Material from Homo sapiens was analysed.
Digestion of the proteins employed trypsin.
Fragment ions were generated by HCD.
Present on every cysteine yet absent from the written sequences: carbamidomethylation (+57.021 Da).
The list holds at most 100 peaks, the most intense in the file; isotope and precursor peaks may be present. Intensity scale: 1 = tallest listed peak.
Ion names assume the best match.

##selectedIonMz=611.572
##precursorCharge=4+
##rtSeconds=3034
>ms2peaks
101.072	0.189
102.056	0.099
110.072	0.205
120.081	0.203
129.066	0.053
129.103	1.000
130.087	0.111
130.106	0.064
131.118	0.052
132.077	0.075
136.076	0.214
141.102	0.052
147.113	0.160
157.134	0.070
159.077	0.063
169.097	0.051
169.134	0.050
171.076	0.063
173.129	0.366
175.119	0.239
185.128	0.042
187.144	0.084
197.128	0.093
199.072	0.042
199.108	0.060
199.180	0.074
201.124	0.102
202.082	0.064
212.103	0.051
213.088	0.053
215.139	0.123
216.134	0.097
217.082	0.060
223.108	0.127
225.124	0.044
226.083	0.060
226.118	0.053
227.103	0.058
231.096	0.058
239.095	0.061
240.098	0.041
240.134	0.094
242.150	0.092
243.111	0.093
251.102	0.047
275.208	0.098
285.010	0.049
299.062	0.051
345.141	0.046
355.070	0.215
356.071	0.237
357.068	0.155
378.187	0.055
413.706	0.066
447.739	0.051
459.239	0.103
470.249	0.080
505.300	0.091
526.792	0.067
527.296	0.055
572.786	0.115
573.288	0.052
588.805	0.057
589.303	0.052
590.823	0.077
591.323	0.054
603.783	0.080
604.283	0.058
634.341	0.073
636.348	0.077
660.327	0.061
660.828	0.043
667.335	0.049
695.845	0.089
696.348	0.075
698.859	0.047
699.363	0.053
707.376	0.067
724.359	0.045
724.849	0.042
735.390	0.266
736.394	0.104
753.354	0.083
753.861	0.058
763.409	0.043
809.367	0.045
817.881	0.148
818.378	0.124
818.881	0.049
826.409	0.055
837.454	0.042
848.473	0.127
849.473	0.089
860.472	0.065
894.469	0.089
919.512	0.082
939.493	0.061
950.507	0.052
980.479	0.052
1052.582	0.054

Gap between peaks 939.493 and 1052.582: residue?
The step is 113.089; leucine or isoleucine (L/I) has residue mass 113.084 and matches it.

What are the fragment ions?
147.11 [y1 +K]; 275.21 [y2 +K]; 505.30 [y4 +TE]; 634.34 [y5 +E]; 735.39 [y6 +T]; 848.47 [y7 +L]; 919.51 [y8 +A]; 216.13 [b2 +SK]; 378.19 [b7^2+]; 826.41 [b8 +A]; 413.71 [b8^2+]; 939.49 [b9 +I]; 470.25 [b9^2+]; 1052.58 [b10 +L]; 526.79 [b10^2+]; 590.82 [b11^2+ +Q]; 698.86 [b13^2+ +TD]; 129.10 [y1-18]; 130.09 [y1-17]; 199.11 [b2-17]; 345.14 [internal-QTD]; 101.07 [imm. Q]; 102.06 [imm. E]; 110.07 [imm. H]; 130.11 [y1-18 isotope]; 527.30 [b10^2+ isotope]; 591.32 [b11^2+ isotope]; 699.36 [b13^2+ isotope]; 736.39 [y6 isotope]; 849.47 [y7 isotope]

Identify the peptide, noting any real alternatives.
1. SKESVSHAILQTDQALTETEKK [high]